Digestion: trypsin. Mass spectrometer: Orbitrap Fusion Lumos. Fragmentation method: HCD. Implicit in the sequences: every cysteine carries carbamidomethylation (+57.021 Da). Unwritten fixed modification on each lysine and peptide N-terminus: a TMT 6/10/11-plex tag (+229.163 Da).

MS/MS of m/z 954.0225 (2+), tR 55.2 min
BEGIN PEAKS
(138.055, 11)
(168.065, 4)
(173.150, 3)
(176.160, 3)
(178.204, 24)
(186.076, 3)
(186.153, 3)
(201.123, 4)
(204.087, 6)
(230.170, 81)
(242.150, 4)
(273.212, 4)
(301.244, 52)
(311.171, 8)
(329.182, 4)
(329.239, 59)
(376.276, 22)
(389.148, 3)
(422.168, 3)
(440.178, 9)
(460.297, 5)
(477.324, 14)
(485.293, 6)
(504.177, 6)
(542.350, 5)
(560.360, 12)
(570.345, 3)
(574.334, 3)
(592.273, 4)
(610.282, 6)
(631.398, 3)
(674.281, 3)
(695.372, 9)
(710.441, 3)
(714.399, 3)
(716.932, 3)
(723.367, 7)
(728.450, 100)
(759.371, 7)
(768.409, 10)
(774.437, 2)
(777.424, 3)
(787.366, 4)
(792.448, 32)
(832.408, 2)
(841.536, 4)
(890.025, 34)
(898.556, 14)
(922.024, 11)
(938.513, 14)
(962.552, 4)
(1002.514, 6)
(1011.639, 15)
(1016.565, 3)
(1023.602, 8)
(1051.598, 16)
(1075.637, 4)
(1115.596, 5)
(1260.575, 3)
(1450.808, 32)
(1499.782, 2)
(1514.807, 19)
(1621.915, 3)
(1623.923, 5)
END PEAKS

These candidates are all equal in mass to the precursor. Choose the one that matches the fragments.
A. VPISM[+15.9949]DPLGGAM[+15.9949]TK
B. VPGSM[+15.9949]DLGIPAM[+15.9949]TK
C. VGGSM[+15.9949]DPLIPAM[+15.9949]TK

Answer: B

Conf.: very strong
Explained peaks:
230.17,cleaved tag
301.24,a(1)
329.24,b(1)
376.28,y(1)
389.15,internal PGSM[+15.9949]
460.30,y(2)-17
477.32,y(2)
504.18,internal PGSM[+15.9949]D
542.35,a(4)
560.36,y(3)-64
570.35,b(4)
631.40,y(4)-64
728.45,y(5)-64
768.41,b(6)-64
774.44,y(5)-18
792.45,y(5)
832.41,b(6)
841.54,y(6)-64
898.56,y(7)-64
922.02,parent-64^2
938.51,b(8)-64
962.55,y(7)
1002.51,b(8)
1011.64,y(8)-64
1051.60,b(9)-64
1075.64,y(8)
1115.60,b(9)
1514.81,y(13)-64